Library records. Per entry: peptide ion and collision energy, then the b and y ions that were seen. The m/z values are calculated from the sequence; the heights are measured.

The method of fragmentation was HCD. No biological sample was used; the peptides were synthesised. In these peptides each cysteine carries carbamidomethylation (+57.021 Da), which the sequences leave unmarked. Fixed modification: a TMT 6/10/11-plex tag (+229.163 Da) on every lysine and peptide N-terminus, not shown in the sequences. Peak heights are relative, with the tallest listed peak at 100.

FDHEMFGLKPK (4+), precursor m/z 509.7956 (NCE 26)
> m/z 889.408 (I=3) (b(5))
> m/z 782.423 (I=1) (b(9) 2+)
> m/z 758.367 (I=8) (b(4))
> m/z 704.425 (I=22) (y(8) 2+)
> m/z 639.904 (I=80) (y(7) 2+)
> m/z 629.324 (I=23) (b(3))
> m/z 603.794 (I=2) (b(8) 2+)
> m/z 574.384 (I=100) (y(6) 2+)
> m/z 547.252 (I=11) (b(7) 2+)
> m/z 521.951 (I=33) (b(9) 3+)
> m/z 518.742 (I=14) (b(6) 2+)
> m/z 515.639 (I=6) (y(9) 3+)
> m/z 500.850 (I=71) (y(5) 2+)
> m/z 492.266 (I=14) (b(2))
> m/z 473.328 (I=36) (y(2))
> m/z 472.339 (I=12) (y(4) 2+)
> m/z 445.207 (I=43) (b(5) 2+)
> m/z 415.797 (I=13) (y(3) 2+)
> m/z 379.687 (I=95) (b(4) 2+)
> m/z 376.276 (I=4) (y(1))
> m/z 315.166 (I=34) (b(3) 2+)
> m/z 237.168 (I=3) (y(2) 2+)

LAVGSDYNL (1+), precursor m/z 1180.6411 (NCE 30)
> m/z 1049.547 (I=26) (b(8))
> m/z 935.504 (I=23) (b(7))
> m/z 838.394 (I=4) (y(8))
> m/z 772.440 (I=100) (b(6))
> m/z 767.357 (I=2) (y(7))
> m/z 657.413 (I=15) (b(5))
> m/z 570.381 (I=27) (b(4))
> m/z 513.360 (I=73) (b(3))
> m/z 414.291 (I=91) (b(2))
> m/z 343.254 (I=47) (b(1))
> m/z 246.145 (I=2) (y(2))

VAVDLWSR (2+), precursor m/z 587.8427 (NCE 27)
> m/z 1000.567 (I=6) (b(7))
> m/z 913.534 (I=11) (b(6))
> m/z 846.447 (I=19) (y(7))
> m/z 775.410 (I=6) (y(6))
> m/z 727.455 (I=22) (b(5))
> m/z 676.341 (I=5) (y(5))
> m/z 614.371 (I=100) (b(4))
> m/z 561.314 (I=91) (y(4))
> m/z 499.344 (I=5) (b(3))
> m/z 400.276 (I=8) (b(2))
> m/z 329.239 (I=21) (b(1))
> m/z 262.151 (I=2) (y(2))
> m/z 175.119 (I=18) (y(1))

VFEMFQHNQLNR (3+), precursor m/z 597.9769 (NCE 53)
> m/z 883.459 (I=2) (b(5))
> m/z 781.406 (I=4) (y(6))
> m/z 736.390 (I=18) (b(4))
> m/z 644.347 (I=11) (y(5))
> m/z 605.350 (I=100) (b(3))
> m/z 530.305 (I=8) (y(4))
> m/z 476.307 (I=65) (b(2))
> m/z 402.246 (I=6) (y(3))
> m/z 329.239 (I=93) (b(1))
> m/z 289.162 (I=9) (y(2))
> m/z 175.119 (I=35) (y(1))

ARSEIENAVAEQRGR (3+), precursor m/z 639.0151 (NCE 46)
> m/z 1242.655 (I=2) (y(11))
> m/z 1100.590 (I=7) (b(8))
> m/z 1029.553 (I=15) (b(7))
> m/z 1000.528 (I=2) (y(9))
> m/z 915.510 (I=15) (b(6))
> m/z 886.485 (I=2) (y(8))
> m/z 870.963 (I=3) (b(14) 2+)
> m/z 815.448 (I=4) (y(7))
> m/z 786.467 (I=4) (b(5))
> m/z 764.402 (I=2) (b(12) 2+)
> m/z 716.380 (I=14) (y(6))
> m/z 673.383 (I=17) (b(4))
> m/z 635.851 (I=6) (b(10) 2+)
> m/z 621.831 (I=3) (y(11) 2+)
> m/z 600.333 (I=15) (b(9) 2+)
> m/z 565.289 (I=2) (y(10) 2+)
> m/z 550.799 (I=45) (b(8) 2+)
> m/z 544.340 (I=3) (b(3))
> m/z 515.280 (I=100) (b(7) 2+)
> m/z 500.768 (I=9) (y(9) 2+)
> m/z 458.258 (I=62) (b(6) 2+)
> m/z 443.746 (I=6) (y(8) 2+)
> m/z 408.228 (I=5) (y(7) 2+)
> m/z 393.737 (I=11) (b(5) 2+)
> m/z 388.242 (I=2) (y(3))
> m/z 358.694 (I=6) (y(6) 2+)
> m/z 337.195 (I=72) (b(4) 2+)
> m/z 301.207 (I=15) (b(1))
> m/z 272.674 (I=10) (b(3) 2+)
> m/z 258.654 (I=27) (y(4) 2+)
> m/z 232.140 (I=40) (y(2))
> m/z 229.158 (I=12) (b(2) 2+)
> m/z 194.624 (I=1) (y(3) 2+)
> m/z 175.119 (I=38) (y(1))